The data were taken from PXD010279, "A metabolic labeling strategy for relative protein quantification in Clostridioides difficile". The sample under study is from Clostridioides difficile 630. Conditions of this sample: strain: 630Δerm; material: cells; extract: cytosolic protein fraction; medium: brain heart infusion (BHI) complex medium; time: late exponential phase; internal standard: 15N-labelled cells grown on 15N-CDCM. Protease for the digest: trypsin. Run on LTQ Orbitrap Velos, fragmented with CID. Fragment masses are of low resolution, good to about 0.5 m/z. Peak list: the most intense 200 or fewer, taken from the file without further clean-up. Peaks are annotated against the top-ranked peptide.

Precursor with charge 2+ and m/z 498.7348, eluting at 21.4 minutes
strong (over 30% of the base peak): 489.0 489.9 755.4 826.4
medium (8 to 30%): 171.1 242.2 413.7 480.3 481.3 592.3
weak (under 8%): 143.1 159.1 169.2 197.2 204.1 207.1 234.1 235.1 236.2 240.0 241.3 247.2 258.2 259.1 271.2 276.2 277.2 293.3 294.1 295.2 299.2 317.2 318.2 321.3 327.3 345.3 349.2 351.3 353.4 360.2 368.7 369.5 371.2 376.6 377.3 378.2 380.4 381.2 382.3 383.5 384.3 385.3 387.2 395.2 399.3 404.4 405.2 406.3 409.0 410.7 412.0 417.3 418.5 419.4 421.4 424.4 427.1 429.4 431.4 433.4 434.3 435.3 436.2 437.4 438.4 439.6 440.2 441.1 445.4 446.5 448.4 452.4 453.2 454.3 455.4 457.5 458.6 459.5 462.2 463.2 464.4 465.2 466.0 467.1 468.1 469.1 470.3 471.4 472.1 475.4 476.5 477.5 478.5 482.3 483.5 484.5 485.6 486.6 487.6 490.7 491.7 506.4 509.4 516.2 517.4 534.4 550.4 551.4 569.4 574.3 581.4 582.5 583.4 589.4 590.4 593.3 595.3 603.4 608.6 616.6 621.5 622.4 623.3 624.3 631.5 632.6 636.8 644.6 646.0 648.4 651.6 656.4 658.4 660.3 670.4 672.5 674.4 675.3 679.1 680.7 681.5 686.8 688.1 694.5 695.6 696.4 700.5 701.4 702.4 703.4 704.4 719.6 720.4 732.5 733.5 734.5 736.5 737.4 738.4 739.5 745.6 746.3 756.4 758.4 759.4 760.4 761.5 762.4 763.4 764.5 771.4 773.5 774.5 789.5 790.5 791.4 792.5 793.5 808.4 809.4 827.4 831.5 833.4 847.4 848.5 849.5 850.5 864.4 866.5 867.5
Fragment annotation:
m/z 234.1: y2
m/z 463.2: y4
m/z 592.3: y5
m/z 755.4: y6
m/z 826.4: y7
m/z 413.7: y7^2
m/z 470.3: y8^2
m/z 171.1: b2
m/z 242.2: b3
m/z 405.2: b4
m/z 534.4: b5
m/z 763.4: b7
m/z 737.4: y6-18
m/z 143.1: a2
m/z 377.3: a4
m/z 406.3: b4 13C
m/z 464.4: y4 13C
m/z 593.3: y5 13C
m/z 738.4: y6-18 13C
m/z 756.4: y6 13C
m/z 764.5: b7 13C
m/z 827.4: y7 13C
Sequence: GIAYENDSK
Probability correct: 99%
Runners-up: none close
Modified residues: none
Molecular formula: C42H65N11O17
Precursor mass error: -0.9 ppm
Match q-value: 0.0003
Organism: Clostridioides difficile
Precursor neutral mass: 995.455 Da
Residues the ladder does not order: N6-D7, S8-K9